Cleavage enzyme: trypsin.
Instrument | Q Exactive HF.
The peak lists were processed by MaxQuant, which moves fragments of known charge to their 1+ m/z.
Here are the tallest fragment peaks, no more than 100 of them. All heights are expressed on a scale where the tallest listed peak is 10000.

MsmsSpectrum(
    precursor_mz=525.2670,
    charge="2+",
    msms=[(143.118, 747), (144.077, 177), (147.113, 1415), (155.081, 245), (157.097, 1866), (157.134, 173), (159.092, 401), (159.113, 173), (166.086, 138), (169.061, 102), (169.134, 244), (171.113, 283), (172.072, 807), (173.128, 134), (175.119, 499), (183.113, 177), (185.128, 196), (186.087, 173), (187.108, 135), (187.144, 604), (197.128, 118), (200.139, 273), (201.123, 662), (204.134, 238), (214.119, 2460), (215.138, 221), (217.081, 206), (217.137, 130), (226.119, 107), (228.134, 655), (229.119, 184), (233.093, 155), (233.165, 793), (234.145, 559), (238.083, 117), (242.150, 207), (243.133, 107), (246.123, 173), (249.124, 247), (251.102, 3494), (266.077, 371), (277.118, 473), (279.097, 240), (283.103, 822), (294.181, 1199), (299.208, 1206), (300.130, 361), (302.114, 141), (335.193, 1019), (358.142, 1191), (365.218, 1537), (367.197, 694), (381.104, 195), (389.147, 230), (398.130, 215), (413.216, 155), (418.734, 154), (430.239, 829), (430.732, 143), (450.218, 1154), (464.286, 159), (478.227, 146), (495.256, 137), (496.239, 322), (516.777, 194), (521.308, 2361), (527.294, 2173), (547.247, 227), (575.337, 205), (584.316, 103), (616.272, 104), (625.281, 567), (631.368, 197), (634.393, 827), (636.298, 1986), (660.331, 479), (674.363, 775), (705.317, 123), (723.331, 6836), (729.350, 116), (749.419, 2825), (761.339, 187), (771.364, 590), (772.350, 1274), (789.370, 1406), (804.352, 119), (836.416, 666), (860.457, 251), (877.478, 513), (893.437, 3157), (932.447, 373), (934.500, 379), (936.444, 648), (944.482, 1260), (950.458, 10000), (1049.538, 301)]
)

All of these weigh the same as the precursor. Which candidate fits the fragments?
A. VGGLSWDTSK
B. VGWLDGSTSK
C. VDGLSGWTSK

A. For the b and y ions, the match counts are 11 for A, 6 for B and 4 for C.

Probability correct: 99%
Matched peaks: y9 (950.458), y6 (723.331), y8 (893.437), b3 (214.119), y5 (636.298), b2 (157.097), y1 (147.113), y4 (450.218), y3 (335.193), int. GL-CO (143.118), y7 (836.416), int. LS (201.123), int. GGL (228.134), y2 (234.145), Imm-W (159.092), y9-H2O (932.447), int. GL (171.113), int. SWD (389.147), int. DT (217.081), int. LS-H2O (183.113), int. WD (302.114), int. LS-CO (173.128), y6-H2O (705.317)